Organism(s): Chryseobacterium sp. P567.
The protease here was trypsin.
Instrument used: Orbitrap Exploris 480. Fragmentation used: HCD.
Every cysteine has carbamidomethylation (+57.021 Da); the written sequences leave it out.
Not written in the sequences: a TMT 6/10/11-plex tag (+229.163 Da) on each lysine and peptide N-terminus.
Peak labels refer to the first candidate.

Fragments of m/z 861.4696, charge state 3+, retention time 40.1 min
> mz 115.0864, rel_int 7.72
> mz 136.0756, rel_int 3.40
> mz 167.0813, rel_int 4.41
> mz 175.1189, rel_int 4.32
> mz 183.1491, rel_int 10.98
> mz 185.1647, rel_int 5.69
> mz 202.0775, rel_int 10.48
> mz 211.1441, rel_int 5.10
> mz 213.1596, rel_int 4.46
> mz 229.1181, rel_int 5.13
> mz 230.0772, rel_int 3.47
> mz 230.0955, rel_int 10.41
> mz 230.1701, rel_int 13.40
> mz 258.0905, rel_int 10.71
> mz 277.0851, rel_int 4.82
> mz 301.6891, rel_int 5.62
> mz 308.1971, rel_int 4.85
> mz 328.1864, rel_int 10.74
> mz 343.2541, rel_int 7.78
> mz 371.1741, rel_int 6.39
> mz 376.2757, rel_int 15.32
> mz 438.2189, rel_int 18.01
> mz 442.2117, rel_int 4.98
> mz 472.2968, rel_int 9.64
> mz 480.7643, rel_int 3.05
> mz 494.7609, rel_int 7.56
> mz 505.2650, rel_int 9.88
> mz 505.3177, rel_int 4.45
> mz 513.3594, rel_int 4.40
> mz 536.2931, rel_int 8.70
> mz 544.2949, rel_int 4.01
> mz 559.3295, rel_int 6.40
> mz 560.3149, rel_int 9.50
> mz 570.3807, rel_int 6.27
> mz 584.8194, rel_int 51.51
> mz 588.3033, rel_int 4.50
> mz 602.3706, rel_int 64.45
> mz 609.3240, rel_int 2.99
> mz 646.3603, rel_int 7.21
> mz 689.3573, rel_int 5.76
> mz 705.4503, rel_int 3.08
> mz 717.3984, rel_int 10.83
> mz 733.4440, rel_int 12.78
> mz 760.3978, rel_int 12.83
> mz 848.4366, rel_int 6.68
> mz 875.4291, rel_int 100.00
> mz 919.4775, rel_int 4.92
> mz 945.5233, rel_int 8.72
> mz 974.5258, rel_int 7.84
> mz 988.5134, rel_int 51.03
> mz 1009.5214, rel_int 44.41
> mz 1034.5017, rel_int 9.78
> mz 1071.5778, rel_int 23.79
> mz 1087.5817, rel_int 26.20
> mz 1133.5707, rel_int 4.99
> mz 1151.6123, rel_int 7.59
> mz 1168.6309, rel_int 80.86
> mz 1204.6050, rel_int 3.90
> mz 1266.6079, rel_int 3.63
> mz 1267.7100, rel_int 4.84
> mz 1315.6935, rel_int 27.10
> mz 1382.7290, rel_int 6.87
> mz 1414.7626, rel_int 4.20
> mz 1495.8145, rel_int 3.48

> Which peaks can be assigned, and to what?
y1 +R (175.1189), y5 (560.3149), y6 +E (689.3573), y9 +ITA (974.5258), y10 +P (1071.5778), y10++ (536.2931), y11 +P (1168.6309), y11++ (584.8194), y12 +V (1267.7100), y13 +D (1382.7290), y14 +L (1495.8145), b1 +I (343.2541), b2 +E (472.2968), b3 +S (559.3295), b4 +S (646.3603), b5 +N (760.3978), b6 +D (875.4291), b7 +I (988.5134), b8 +V (1087.5817), b10 +LD (1315.6935), b11 +V (1414.7626), y11-NH3 (1151.6123), int(PI-CO) (183.1491), int(IV-CO) (185.1647), int(PI) (211.1441), int(IV) (213.1596), int(DI) (229.1181), int(ND) (230.0772), int(PPI) (308.1971), int(DIV) (328.1864), int(PPITAE) (609.3240), whole tag (230.1701)

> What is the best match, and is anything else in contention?
1) IESSNDIVLDVPPITAESAINR	99%

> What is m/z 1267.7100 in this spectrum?
m/z 1267.7100 is due to y12, that is, the last 12 residues (VPPITAESAINR), charge 1+.

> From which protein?
Uncharacterized protein (EU348_03280, A0A411DIZ5, Chryseobacterium indologenes), residues 106 to 127.